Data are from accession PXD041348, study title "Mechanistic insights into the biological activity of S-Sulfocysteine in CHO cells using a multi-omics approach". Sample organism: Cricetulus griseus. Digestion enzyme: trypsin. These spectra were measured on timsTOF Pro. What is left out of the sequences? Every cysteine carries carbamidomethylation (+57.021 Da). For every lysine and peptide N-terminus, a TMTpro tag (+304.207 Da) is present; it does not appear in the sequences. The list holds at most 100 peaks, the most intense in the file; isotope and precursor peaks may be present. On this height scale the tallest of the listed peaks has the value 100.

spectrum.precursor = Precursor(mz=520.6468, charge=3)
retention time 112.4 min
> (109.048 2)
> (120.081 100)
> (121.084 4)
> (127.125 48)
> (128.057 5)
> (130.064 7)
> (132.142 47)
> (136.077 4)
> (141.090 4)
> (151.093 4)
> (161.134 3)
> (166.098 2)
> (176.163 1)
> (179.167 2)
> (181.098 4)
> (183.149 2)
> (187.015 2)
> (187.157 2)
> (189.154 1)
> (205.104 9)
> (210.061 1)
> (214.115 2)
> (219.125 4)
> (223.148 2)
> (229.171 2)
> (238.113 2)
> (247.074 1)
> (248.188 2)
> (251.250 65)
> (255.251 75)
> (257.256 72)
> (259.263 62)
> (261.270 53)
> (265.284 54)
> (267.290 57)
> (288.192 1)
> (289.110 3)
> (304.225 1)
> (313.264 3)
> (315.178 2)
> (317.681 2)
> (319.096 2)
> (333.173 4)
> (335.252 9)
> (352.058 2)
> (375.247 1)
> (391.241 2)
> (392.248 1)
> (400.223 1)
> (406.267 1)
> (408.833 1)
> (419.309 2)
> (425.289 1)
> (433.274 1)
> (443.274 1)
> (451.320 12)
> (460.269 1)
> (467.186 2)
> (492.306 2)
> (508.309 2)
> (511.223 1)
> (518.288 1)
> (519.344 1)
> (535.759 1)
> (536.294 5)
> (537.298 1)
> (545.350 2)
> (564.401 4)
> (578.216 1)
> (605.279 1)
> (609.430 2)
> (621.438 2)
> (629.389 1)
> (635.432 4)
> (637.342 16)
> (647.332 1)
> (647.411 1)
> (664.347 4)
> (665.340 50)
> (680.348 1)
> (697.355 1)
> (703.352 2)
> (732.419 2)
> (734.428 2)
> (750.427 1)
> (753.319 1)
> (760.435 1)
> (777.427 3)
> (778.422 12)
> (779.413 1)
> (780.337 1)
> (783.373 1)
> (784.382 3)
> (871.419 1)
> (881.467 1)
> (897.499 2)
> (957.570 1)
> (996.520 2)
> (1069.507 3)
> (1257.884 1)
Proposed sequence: SSGELFAIK - 98%
Modified residues: only the fixed ones
Molecular formula: C59[13C]14H120N12[15N]4O20
Calculated monoisotopic mass: 1558.9216 Da
Mass error: -1.9 ppm
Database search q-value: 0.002
Measured neutral mass: 1558.919 Da
Order not shown by the fragments: S1-G3
Matched peaks:
120.08,imm F
665.34,b4
127.13,tag reporter
132.14,tag reporter
637.34,a4
451.32,y1
778.42,b5
536.29,b3
635.43,y3
564.40,y2
121.08,imm F isotope
996.52,b7
508.31,a3
518.29,b3-H2O
647.33,b4-H2O
537.30,b3 isotope
750.43,a5